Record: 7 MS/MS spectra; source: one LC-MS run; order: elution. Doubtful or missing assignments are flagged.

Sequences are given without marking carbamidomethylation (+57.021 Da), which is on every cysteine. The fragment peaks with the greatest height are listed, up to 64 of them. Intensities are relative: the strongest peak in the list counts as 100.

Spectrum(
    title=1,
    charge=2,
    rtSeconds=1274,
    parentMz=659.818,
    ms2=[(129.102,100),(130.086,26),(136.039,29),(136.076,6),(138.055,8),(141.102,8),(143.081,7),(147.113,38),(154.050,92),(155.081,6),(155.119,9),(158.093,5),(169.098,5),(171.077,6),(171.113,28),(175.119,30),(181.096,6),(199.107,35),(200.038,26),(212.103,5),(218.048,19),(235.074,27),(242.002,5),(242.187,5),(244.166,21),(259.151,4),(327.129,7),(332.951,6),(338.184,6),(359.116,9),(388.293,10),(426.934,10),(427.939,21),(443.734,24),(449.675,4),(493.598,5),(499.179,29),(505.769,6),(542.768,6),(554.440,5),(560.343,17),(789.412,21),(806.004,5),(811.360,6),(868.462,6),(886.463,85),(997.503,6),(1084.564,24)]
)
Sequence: unknown

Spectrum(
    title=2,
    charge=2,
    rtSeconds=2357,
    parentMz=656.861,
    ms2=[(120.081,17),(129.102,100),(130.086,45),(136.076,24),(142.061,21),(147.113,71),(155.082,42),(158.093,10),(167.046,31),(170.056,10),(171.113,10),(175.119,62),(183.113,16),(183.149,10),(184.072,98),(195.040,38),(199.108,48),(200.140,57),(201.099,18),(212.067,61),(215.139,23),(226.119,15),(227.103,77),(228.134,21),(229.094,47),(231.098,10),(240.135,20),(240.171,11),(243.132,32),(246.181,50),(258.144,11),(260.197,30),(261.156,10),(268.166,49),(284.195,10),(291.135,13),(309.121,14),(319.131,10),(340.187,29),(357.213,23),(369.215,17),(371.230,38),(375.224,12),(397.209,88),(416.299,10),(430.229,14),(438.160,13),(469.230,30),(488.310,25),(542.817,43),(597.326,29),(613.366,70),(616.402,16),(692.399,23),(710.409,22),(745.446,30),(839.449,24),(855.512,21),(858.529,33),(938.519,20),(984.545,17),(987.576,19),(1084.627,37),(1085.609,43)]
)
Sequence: NNPEIEKIEVK
Posterior probability: 99%
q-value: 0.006; Protein match: Adenylate/guanylate cyclase catalytic domain protein (TDE_0205, Q73R86); Protein's organism: Treponema denticola
Identified fragments: y1-H2O = 129.102, y1-NH3 = 130.086, y1 = 147.113, a2 = 201.099, b2-NH3 = 212.067, b2 = 229.094, y2 = 246.181, b3-NH3 = 309.121, PEI internal = 340.187, y3-H2O = 357.213, IEK internal = 371.230, y3 = 375.224, b4-NH3 = 438.160, PEIE internal = 469.230, y4 = 488.310, y9^2 = 542.817, PEIEK internal = 597.326, y5 = 616.402, PEIEKI internal = 710.409, y6 = 745.446, y7 = 858.529, y8 = 987.576, y9 = 1084.627

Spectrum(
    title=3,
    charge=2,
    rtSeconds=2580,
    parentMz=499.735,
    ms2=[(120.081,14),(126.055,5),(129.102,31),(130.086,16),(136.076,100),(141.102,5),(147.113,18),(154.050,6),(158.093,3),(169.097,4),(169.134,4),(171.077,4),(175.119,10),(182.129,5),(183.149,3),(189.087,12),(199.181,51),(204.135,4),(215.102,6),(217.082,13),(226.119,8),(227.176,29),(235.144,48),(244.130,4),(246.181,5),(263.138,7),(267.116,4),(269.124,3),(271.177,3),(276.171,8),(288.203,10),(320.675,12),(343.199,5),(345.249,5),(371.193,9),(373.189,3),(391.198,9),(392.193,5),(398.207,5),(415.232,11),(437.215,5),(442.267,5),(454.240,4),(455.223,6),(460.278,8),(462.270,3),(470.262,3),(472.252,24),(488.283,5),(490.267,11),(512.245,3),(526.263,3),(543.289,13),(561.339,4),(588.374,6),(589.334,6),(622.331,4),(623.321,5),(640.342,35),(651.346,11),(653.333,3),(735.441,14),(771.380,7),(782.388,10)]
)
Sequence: no peptide assigned

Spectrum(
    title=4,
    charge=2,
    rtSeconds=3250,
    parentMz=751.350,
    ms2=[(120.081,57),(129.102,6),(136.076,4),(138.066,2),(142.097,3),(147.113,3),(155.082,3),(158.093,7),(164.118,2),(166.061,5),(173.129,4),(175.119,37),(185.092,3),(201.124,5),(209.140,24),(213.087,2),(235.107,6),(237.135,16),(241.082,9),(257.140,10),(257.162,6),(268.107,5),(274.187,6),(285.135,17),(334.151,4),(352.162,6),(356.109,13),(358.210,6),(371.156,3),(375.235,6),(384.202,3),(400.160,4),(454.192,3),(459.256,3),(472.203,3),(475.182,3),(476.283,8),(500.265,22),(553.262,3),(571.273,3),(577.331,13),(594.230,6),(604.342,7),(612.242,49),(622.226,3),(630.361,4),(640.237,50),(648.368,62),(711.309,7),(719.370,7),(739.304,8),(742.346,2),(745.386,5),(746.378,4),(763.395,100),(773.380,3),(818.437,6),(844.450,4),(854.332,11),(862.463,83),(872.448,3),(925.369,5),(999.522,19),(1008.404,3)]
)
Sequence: no reliable match

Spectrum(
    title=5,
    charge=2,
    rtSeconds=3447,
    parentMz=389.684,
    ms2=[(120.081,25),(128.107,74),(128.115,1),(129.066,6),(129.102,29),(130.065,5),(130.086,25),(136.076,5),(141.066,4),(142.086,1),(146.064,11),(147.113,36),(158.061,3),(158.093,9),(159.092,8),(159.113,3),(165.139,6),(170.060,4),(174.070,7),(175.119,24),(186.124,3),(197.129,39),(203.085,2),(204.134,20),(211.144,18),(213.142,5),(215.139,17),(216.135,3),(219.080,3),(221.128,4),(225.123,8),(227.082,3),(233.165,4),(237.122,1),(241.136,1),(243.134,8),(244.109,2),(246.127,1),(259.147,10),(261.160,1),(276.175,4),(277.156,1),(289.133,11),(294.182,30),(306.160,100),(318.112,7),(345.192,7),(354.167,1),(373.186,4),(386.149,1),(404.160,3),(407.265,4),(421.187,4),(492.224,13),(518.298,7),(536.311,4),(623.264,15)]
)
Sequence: unknown

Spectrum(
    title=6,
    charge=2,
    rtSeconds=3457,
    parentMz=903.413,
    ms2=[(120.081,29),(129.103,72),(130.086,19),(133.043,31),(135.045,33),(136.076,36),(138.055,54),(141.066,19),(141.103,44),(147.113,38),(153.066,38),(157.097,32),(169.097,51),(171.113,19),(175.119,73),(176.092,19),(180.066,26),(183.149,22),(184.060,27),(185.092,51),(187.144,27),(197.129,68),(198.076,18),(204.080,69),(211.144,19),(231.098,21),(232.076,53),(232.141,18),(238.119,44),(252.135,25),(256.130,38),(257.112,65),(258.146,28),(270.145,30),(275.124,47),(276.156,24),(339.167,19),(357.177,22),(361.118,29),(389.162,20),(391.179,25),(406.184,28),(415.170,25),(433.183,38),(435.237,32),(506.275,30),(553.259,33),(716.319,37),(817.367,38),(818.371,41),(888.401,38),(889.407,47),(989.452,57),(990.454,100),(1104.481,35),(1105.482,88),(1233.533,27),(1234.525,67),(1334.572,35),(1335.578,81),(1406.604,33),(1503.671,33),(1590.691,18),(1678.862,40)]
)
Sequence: no reliable match

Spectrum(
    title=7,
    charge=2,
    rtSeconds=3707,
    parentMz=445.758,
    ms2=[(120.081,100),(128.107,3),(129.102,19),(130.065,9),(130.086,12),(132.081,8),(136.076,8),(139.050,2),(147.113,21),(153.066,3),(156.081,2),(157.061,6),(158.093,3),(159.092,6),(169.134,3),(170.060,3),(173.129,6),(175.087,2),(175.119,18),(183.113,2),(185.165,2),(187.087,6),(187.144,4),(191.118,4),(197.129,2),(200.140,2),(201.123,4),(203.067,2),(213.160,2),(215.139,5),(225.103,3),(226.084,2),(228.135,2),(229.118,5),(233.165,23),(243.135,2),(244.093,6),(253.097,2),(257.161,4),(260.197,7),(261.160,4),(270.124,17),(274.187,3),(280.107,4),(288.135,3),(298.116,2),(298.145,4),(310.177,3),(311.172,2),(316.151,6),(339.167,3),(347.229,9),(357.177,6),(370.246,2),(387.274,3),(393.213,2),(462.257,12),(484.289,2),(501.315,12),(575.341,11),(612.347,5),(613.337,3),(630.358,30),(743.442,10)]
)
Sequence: FLENLVR
Posterior probability: 98%
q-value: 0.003; Protein match: Endonuclease MutS2 (mutS2, Q73MQ8); Protein's organism: Treponema denticola
Identified fragments: F immonium = 120.081, y1-NH3 = 158.093, y1 = 175.119, LV-CO internal = 185.165, NL-CO internal = 200.140, LV internal = 213.160, LE-CO internal = 215.139, EN-H2O internal = 226.084, NL internal = 228.135, a2 = 233.165, LE internal = 243.135, EN internal = 244.093, y2-NH3 = 257.161, b2 = 261.160, y2 = 274.187, LEN-H2O internal = 339.167, LEN internal = 357.177, y3-NH3 = 370.246, y3 = 387.274, y4-NH3 = 484.289, y4 = 501.315, y5-H2O = 612.347, y5-NH3 = 613.337, y5 = 630.358, y6 = 743.442

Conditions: This one is from Treponema denticola ATCC 35405. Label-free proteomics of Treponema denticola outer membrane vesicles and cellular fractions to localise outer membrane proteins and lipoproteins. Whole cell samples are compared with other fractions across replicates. Recorded for this sample: strain: ATCC 35405. The proteins had been digested by trypsin. Acquisition: HCD on Q Exactive.